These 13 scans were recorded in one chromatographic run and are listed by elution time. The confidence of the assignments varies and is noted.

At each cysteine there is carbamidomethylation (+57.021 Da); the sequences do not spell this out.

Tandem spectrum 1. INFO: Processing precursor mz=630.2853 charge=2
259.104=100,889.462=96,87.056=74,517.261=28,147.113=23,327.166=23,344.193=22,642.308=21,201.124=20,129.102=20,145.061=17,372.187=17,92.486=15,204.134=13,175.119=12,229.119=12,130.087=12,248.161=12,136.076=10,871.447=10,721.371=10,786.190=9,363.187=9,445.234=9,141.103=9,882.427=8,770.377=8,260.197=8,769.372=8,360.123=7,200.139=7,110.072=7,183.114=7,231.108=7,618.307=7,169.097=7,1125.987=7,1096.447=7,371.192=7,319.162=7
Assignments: nothing assigned
Putative peptide: no reliable match
Part of the spectrum fits: SGNIPAGTTVDTK (2+, m/z 630.82): b2 145.061; y1 147.113; y2 248.161; b3 259.104; y3 363.187; b4 372.187; y7 721.371; y9 889.462

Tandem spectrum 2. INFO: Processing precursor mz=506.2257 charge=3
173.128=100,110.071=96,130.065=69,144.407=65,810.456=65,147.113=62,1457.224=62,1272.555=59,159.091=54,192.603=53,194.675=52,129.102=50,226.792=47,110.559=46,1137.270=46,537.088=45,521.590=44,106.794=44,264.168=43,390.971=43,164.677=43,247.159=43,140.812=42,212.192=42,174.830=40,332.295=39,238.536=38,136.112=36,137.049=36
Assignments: nothing assigned
Putative peptide: none found

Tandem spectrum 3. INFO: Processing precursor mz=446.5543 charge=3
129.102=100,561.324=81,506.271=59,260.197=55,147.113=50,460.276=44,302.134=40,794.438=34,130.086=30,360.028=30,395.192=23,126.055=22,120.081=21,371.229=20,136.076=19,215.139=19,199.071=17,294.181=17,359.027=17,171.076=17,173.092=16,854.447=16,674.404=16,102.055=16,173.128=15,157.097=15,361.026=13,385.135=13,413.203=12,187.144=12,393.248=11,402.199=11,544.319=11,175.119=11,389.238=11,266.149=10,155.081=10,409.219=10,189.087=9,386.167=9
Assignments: nothing assigned
Putative peptide: none found

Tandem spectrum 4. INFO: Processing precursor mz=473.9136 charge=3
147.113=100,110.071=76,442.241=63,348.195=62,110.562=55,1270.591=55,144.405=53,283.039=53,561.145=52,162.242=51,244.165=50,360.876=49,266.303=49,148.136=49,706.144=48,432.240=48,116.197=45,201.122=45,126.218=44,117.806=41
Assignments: nothing assigned
Putative peptide: no confident match

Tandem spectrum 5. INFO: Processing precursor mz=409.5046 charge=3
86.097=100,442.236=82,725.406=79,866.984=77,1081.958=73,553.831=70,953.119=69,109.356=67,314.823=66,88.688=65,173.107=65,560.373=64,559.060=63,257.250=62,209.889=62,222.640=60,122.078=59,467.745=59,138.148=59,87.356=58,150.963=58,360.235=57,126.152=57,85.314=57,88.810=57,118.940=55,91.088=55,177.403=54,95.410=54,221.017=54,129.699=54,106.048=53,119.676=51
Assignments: nothing assigned
Putative peptide: not identified

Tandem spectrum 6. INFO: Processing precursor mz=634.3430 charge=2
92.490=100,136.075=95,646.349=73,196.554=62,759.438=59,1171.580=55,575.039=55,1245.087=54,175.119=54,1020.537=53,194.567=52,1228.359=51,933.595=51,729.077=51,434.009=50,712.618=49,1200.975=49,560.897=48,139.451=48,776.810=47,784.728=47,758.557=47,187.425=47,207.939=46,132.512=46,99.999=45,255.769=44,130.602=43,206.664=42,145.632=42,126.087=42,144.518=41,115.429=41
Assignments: nothing assigned
Putative peptide: unknown

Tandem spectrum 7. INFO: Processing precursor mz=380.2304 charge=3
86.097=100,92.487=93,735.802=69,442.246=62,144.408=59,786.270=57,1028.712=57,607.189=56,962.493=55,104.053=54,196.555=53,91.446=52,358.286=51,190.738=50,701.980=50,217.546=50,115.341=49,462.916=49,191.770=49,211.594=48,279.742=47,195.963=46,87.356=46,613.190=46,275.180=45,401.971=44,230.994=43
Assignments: b4 442.246; L/I immonium 86.097
Putative peptide: GDLRRVGPLR
Est. probability: 30%

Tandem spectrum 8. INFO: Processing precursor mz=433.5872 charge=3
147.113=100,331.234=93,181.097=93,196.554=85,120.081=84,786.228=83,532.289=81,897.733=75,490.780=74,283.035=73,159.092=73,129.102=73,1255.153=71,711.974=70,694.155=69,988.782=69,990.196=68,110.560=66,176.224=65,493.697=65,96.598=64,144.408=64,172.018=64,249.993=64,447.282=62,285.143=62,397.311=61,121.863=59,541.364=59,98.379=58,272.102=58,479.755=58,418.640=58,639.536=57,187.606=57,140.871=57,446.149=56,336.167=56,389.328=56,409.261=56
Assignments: nothing assigned
Putative peptide: unassigned

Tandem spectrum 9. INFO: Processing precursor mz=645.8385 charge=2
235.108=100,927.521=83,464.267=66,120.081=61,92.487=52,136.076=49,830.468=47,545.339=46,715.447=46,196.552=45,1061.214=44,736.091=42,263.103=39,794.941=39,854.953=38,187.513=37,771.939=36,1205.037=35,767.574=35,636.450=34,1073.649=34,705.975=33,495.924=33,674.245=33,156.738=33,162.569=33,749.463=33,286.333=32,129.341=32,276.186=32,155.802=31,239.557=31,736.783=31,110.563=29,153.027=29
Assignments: nothing assigned
Putative peptide: not identified

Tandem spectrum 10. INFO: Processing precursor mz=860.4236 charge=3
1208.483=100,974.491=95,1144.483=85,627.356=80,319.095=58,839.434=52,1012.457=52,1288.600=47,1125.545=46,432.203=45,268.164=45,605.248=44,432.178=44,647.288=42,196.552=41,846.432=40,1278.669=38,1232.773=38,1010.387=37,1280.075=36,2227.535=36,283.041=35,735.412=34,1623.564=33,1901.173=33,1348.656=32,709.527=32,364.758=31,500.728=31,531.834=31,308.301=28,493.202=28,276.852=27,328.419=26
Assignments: nothing assigned
Putative peptide: none found

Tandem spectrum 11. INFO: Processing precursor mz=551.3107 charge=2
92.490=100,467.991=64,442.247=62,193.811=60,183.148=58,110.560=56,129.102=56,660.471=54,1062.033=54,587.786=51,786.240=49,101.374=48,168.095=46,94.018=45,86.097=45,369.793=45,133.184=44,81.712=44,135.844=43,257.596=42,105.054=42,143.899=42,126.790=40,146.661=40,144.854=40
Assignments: nothing assigned
Putative peptide: no reliable match

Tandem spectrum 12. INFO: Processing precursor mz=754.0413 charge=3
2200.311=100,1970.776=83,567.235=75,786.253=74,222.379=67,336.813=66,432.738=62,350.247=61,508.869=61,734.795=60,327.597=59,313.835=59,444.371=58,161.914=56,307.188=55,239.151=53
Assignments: nothing assigned
Putative peptide: unassigned

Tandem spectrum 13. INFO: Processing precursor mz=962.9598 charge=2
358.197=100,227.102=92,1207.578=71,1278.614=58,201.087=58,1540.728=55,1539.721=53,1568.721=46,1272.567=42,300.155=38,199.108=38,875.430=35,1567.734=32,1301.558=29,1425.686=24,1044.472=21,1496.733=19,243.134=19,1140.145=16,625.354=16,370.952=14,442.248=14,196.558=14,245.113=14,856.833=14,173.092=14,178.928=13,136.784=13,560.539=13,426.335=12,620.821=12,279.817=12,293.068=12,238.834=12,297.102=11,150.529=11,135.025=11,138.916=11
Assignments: nothing assigned
Putative peptide: unassigned

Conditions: Species: Sparus aurata. The sample: material: liver; trial: hypoxia; time: 48 h. Proteins were subjected to digestion with trypsin. Instrument of acquisition: Q Exactive.